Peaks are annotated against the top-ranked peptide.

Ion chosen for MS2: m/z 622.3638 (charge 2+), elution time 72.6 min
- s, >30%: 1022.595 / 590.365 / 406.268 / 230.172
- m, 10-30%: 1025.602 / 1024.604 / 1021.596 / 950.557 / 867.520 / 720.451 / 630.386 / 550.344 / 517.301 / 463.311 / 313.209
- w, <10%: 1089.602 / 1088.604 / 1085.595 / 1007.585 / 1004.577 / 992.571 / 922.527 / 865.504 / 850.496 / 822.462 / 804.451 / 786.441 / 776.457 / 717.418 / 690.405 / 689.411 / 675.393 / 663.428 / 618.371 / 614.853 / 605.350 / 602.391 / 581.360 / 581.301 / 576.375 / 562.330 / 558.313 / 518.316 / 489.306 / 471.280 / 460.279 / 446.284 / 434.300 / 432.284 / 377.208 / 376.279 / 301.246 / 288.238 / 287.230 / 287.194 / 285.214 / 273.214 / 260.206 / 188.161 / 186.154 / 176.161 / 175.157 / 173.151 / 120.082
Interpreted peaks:
m/z 590.37: parent-CH4SO++
m/z 230.17: cleaved tag
m/z 550.34: y3
m/z 867.52: y6
m/z 517.30: b3-CH4SO
m/z 720.45: y5
m/z 463.31: y2
m/z 630.39: b4-CH4SO
m/z 376.28: y1
m/z 460.28: b2-CH4SO
m/z 717.42: b5-CH4SO
m/z 663.43: y4
m/z 377.21: b1
m/z 804.45: b6-CH4SO
m/z 581.30: b3
m/z 120.08: imm F
m/z 446.28: y2-NH3
m/z 850.50: y6-NH3
Proposed peptide: (+229.16)-M(+15.99)FGISSK(+229.16), 0.99
Mods: a TMT 6/10/11-plex tag on the N-terminus, oxidation on M1 and a TMT 6/10/11-plex tag on K7; Chemical formula: C50[13C]8H96N10[15N]2O15S; Monoisotopic mass: 1242.7048 Da; Precursor mass error: +6.6 ppm; Explained intensity: 52%; Bond coverage: 6 of 6; Protein: Phosphate transport regulator (Dhaf_4359, B8FVG2); Protein's organism: Desulfitobacterium hafniense; Neutral mass: 1242.713 Da

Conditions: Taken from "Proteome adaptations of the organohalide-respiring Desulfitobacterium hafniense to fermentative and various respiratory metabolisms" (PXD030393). The sample under study is from Desulfitobacterium hafniense DCB-2. Desulfitobacterium hafniense strain DCB-2 was grown in six conditions (pyruvate fermentation and five respiratory combinations of electron donors: pyruvate, lactate, H2; and acceptors: fumarate, the organohalide 3-chloro-4-hydroxyphenylacetate) to identify proteins linked to each energy metabolism. Triplicate cultures (18 samples) were split over two TMT10plex sets with a pooled bridge channel, each set fractionated into 12 OFF-Gel fractions. Experimental condition: strain: DCB-2; material: cells; extract: OFF-Gel peptide fraction; fraction: 12. The digestion used trypsin. The instrument in this experiment was Orbitrap Fusion Lumos; ions were fragmented by HCD.